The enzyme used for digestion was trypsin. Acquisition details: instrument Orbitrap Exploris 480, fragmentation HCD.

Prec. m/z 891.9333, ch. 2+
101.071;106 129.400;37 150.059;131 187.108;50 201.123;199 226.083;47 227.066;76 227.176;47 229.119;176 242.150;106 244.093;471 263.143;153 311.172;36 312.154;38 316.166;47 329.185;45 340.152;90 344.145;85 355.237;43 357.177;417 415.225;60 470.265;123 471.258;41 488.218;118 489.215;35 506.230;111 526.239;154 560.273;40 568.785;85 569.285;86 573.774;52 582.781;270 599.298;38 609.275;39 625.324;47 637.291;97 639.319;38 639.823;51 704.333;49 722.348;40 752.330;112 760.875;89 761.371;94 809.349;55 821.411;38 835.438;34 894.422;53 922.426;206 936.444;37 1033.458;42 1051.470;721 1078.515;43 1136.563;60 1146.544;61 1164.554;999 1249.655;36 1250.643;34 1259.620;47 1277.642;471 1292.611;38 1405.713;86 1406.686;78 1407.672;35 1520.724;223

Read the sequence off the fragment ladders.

The 2+ precursor at m/z 891.9333 corresponds to a neutral mass of 1781.852 Da.

y fragments, read from the C-terminus, starting with one water and one proton (19.018):
y1 150.059: +131.041 = M
y2 263.143: +113.084 = L/I
y4 506.230: +243.087 = a gap consistent with D + Q, or E + N, or G + W
Difference between MH+ and the last y ion: 1276.63 = unidentified residues

b series, reading in from the N-terminus, initial value a proton (1.007):
b2 229.119: +228.112 = a gap consistent with D + L/I, or E + V, or M + P
b3 344.145: +115.026 = D
b ion 637.291: +293.146 = a gap consistent with H + R
b ion 752.330: +115.039 = D
b ion 809.349: +57.019 = G
b ion 922.426: +113.077 = L/I
b ion 1051.470: +129.044 = E
b ion 1164.554: +113.084 = L/I
b ion 1277.642: +113.088 = L/I
b ion 1405.713: +128.071 = Q
b ion 1520.724: +115.011 = D
Difference between MH+ less water and the last b ion: 244.12 = a gap consistent with F + P, or L/I + M

Result: {228.112}D{293.146}DGLELLQDLM, incomplete where a mass is shown. Each L may be isoleucine.

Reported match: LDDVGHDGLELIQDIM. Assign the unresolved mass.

228.112 Da is LD, whose residues add up to 228.111.
293.146 Da is VGH, whose residues add up to 293.149.
Calculated mass 1781.851 Da; observed 1781.852 Da.

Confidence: almost certain
Marked peaks:
ion	m/z
b11	1164.554
b10	1051.470
b12	1277.642
QD internal	244.093
IQD internal	357.177
b11²⁺	582.781
b14	1520.724
b9	922.426
a2	201.123
b2	229.119
b10²⁺	526.239
y2	263.143
y1	150.059
LIQD internal	470.265
y4-H2O	488.218
b7	752.330
y4	506.230
Imm-Q	101.071
IQ internal	242.150
b6	637.291
b14²⁺ isotope	761.371
b14²⁺	760.875
b13	1405.713
b3	344.145
b11-H2O	1146.544
a11	1136.563
b8	809.349
b11-H2O²⁺	573.774
b12²⁺ isotope	639.823
b12-H2O	1259.620
LI internal	227.176
LIQ internal	355.237
b10-H2O	1033.458
b12²⁺	639.319